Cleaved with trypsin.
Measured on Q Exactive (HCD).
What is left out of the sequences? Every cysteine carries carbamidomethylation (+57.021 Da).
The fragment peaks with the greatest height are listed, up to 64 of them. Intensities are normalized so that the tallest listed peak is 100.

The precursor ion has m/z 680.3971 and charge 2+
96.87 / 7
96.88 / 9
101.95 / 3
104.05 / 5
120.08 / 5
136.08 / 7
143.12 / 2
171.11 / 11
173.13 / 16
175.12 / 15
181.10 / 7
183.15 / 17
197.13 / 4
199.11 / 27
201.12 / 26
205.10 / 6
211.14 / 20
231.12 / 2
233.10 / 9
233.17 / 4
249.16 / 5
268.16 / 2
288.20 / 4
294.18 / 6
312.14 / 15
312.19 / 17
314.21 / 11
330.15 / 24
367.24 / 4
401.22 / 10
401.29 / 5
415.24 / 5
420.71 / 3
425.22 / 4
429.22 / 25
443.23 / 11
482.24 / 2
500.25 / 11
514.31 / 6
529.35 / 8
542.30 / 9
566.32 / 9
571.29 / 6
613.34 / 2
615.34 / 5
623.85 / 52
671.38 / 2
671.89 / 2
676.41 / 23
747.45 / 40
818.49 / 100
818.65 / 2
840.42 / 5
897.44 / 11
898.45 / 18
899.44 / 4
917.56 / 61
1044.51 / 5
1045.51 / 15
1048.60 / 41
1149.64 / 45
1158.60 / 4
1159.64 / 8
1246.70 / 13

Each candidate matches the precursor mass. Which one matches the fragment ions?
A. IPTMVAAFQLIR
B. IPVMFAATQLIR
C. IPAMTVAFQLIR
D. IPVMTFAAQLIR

Pick A, IPTMVAAFQLIR. Matched b and y ions per candidate: 17 for A, 8 for B, 11 for C and 10 for D.

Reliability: very high
Annotated peaks:
  175.12 y_1 +R
  288.20 y_2 +I
  401.29 y_3 +L
  529.35 y_4 +Q
  676.41 y_5 +F
  747.45 y_6 +A
  818.49 y_7 +A
  917.56 y_8 +V
  1048.60 y_9 +M
  1149.64 y_10 +T
  1246.70 y_11 +P
  623.85 y_11++
  211.14 b_2 +IP
  312.19 b_3 +T
  443.23 b_4 +M
  542.30 b_5 +V
  613.34 b_6 +A
  566.32 y_10-H2O++
  615.34 y_11-NH3++
  294.18 b_3-H2O
  425.22 b_4-H2O
  183.15 a_2
  415.24 a_4
  514.31 a_5
  671.89 p-NH3++
  143.12 internal VA-CO
  171.11 internal VA
  181.10 internal PT-H2O
  199.11 internal PT
  205.10 internal TM-CO
  231.12 internal MV
  233.10 internal TM
  312.14 internal PTM-H2O
  330.15 internal PTM
  429.22 internal PTMV
  500.25 internal PTMVA
  571.29 internal PTMVAA
  104.05 imm. M
  120.08 imm. F